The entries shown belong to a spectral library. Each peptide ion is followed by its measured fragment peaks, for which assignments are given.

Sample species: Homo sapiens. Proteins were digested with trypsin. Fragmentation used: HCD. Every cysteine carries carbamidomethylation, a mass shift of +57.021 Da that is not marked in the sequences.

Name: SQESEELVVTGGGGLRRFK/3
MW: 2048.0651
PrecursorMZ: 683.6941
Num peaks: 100
101.071 7 immonium Q
101.944 5
102.000 5
102.055 9 immonium E
105.066 33
110.071 8
120.081 30 immonium F
127.086 9
129.102 13 y1-H2O
136.076 12
143.081 6
145.097 11
147.112 10 y1
155.081 9
164.034 4
169.097 5
169.133 5
171.076 11
173.128 6 internal VT-CO
178.052 3
181.060 20
185.091 5
187.071 5
188.103 4 a2
189.086 3 internal ES-CO
198.086 5 b2-H2O
199.071 12 b2-NH3
201.123 7 internal VT
215.138 7
216.097 57 b2
217.081 5 internal ES
221.085 3
225.042 8
226.118 7
228.134 3 internal GGL
239.094 13
299.061 7
328.112 9 b3-NH3
341.015 6
345.138 13 b3
354.176 4
355.069 24
359.027 34
362.207 5
383.208 4
404.212 6
427.224 4
429.087 46
474.275 6 y9²⁺
524.801 10 y10²⁺
537.240 6
540.754 5
574.339 18 y11²⁺
605.292 5
610.305 3
616.371 5
619.304 4
623.870 25 y12²⁺
639.344 5
648.680 3
649.014 6
651.319 4
655.000 3
672.867 5
677.339 5
678.343 5
679.560 4
680.413 25 y13²⁺
681.385 5
721.368 5
723.415 4
724.415 6
735.927 4 y14-H2O²⁺
744.935 36 y14²⁺
788.914 8
795.377 6
809.454 19 y15²⁺
810.419 4
840.415 5
843.959 5 y16-H2O²⁺
844.445 9
844.935 7
847.408 4
852.817 4
852.971 69 y16²⁺
853.951 14
854.103 5
862.411 4
867.390 5
899.478 4
899.962 4
908.489 18 y17-H2O²⁺
909.460 4
917.319 4
917.492 100 y17²⁺
973.001 11 y18-NH3²⁺
986.462 5
988.479 4
1290.701 4
2039.647 4
Posterior probability: 99%

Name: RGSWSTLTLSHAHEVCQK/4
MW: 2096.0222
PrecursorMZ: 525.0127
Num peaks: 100
101.071 15 immonium Q
102.055 9 immonium E
110.071 29 immonium H
116.071 5
120.081 16
129.102 40 y1-H2O
130.065 43
130.086 18 y1-NH3
132.102 6
133.043 6 immonium C(cam)
136.076 14
143.118 6
147.113 25 y1
157.133 14
159.091 9 immonium W
169.134 5
171.077 7 internal ST-H2O
173.092 5
173.128 6
187.144 48 internal TL-CO
189.087 9 internal ST
197.129 6 internal TL-H2O
209.103 5 internal HA
215.139 22 internal TL
217.082 7
225.098 11 internal SH
230.127 27
233.166 5
240.134 7
244.125 7 b4²⁺
258.144 11 y2-NH3
275.171 8 y2
279.134 6
301.161 12 b3
306.156 6
320.151 10
329.158 15 b6-H2O²⁺
362.698 20
374.234 6
427.203 13 y7-H2O²⁺
428.576 21
428.911 23
435.201 23 y3
436.210 9 y7²⁺
445.217 14
459.247 14 a4
465.601 8
465.935 9
471.275 43
471.609 100
477.249 12
485.265 7
487.241 29 b4
492.762 5 b9-H2O²⁺
504.735 23 y8²⁺
510.263 7
516.006 9
516.259 12 y4-H2O
520.535 8
520.784 7
534.269 13 y4
546.279 11 a5
548.253 54 y9²⁺
556.261 39 b5-H2O
574.270 30 b5
579.323 8
590.335 6
604.795 38 y10²⁺
622.341 8
631.289 11
634.373 21
638.368 8
646.309 9 y11-H2O²⁺
647.325 28 a6
655.319 87 y11²⁺
657.310 38 b6-H2O
662.020 7
663.307 13 y5
667.345 8
674.342 8
675.320 63 b6
678.890 5
683.357 14
684.404 37
702.865 14
709.863 6
711.862 27 y12²⁺
731.395 70
760.413 7 a7
762.391 8 y13²⁺
776.369 6
788.408 14 b7
800.369 23 y6
808.417 8
819.412 5
828.422 16
871.413 24 y7
889.451 6 b8
1008.464 6 y8
1095.495 9 y9
Posterior probability: 99%

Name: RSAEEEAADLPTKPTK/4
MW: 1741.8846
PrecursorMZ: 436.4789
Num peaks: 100
101.071 9
102.001 11
102.055 88 immonium E
102.062 9
110.072 14
115.087 16
116.017 13
120.081 11
129.066 7
129.102 64 y1-H2O
130.050 24
130.086 26 y1-NH3
133.043 27
136.076 29
141.066 17
143.082 10
143.118 11
147.113 52 y1
155.082 19
157.097 9
159.076 20
171.113 11
173.092 11
173.129 13
175.053 7
185.165 9
187.072 21
197.129 10
201.087 7
201.124 25
210.026 16
210.949 11
212.948 12
213.087 8
220.075 13
226.119 7
226.155 9
237.124 8
241.082 20
242.187 7
244.142 9 b2
244.166 19
258.108 45 internal AAD
260.197 7
287.183 26 a3
301.187 39
315.177 58 b3
327.201 27 y3-H2O
336.208 39 y6²⁺
343.196 9
345.141 18
345.213 40 y3
369.141 9
392.750 28 y7²⁺
404.483 17
409.220 9
414.272 8
416.223 23 a4
418.700 8
425.999 9
431.722 13
431.970 15 precursor-H2O⁴⁺
444.220 82 b4
450.262 15 y8²⁺
471.743 7
479.202 10
479.697 9
479.932 7
485.784 25 y9²⁺
498.943 45
521.301 25 y10²⁺
522.286 10
527.952 93
537.791 10
541.282 8
543.313 11
544.314 12
545.267 17 a5
548.772 10
558.322 19
573.261 66 b5
575.625 7
585.307 8
612.785 10
621.292 12
626.830 8
627.336 10
642.303 10
656.296 12
664.808 12
665.309 14
665.820 7
669.844 15
671.407 100 y6
674.303 7
702.301 17 b6
702.412 7
759.435 12
785.499 7
899.516 10 y8
Posterior probability: 99%